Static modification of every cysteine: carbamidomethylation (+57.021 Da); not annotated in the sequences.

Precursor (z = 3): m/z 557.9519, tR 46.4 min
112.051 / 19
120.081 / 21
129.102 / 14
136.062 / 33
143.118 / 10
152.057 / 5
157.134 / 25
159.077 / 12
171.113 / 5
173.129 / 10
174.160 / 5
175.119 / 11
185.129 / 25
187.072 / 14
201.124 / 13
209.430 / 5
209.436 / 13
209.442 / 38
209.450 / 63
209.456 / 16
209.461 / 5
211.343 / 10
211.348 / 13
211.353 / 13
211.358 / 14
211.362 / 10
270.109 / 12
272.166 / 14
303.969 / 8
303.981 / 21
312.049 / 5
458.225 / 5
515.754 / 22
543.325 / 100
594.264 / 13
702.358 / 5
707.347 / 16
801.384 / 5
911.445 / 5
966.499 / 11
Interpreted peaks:
ion	m/z
y1 +R	175.119
y5	543.325
y5++	272.166
y10++	515.754
b2 +AL	185.129
b10	911.445
y9-H2O++	458.225
y10-CH4SO	966.499
a2	157.134
int(DPG)	270.109
Top candidate: ALIGATDPGDAM(+15.99)PGTIR
Probability correct: 90%
PTMs: oxidation on M12
Calculated mass: 1670.8298 Da
Error: +2.4 ppm
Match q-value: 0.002
Neutral mass: 1670.834 Da
Order not fixed by the main ion series: A1-L2, I3-D7, P8-D10, A11-M12, P13-I16

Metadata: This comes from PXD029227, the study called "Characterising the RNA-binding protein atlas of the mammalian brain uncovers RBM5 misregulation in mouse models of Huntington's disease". The biological source of the sample is Mus musculus. Recorded for this sample: material: brain hemisphere dissociated cells; genotype: wild type (R6/2 littermate); treatment: not cross-linked; extract: oligo(dT) pull-down of RNA-bound peptides; method: Q Exactive HF, C18 nanoLC, DDA. Protein cleavage by trypsin. Tandem mass spectra were obtained by HCD.